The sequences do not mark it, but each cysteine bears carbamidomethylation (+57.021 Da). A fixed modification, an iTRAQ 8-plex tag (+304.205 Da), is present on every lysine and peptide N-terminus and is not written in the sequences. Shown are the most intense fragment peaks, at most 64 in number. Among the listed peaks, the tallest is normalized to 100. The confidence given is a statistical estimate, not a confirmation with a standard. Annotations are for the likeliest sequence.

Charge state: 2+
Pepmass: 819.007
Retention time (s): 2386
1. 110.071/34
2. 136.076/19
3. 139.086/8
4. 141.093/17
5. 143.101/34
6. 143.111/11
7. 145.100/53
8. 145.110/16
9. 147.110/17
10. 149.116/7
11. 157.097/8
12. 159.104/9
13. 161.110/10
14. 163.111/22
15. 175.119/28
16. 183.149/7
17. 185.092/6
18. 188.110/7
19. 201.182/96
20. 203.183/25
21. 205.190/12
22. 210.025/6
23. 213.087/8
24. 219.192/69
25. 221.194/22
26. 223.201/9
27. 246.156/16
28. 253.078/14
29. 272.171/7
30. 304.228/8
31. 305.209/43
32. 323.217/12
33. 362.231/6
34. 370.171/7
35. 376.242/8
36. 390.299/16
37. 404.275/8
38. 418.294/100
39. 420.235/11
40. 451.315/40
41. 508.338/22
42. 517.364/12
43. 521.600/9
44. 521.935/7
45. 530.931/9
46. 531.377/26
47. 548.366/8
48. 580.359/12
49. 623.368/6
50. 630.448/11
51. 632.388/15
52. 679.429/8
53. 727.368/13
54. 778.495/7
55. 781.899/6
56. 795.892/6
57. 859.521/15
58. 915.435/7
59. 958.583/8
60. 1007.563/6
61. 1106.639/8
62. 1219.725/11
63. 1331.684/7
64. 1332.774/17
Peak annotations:
305.209 → whole tag
390.299 → a1
418.294 → b1
451.315 → y1
531.377 → b2
580.359 → y2
630.448 → b3
679.429 → y3
778.495 → y4
859.521 → b5
958.583 → b6
1007.563 → y6
1106.639 → y7
1219.725 → y8
Possible peptides:
1. IIVNDVVEK - firm, 99%
Chemical formula: C60[13C]14H129N17[15N]2O21
Monoisotopic mass: 1636.0021 Da
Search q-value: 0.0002
From protein: guanylate kinase (C7M84_017179, A0A3R7SKN1)
Location: 167-175
Species: Penaeus vannamei
Measured neutral mass: 1635.999 Da

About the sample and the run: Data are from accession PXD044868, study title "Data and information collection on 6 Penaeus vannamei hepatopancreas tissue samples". Sample source (organism): Penaeus vannamei. Cleavage enzyme: trypsin. Measurements were performed with Q Exactive HF as the instrument.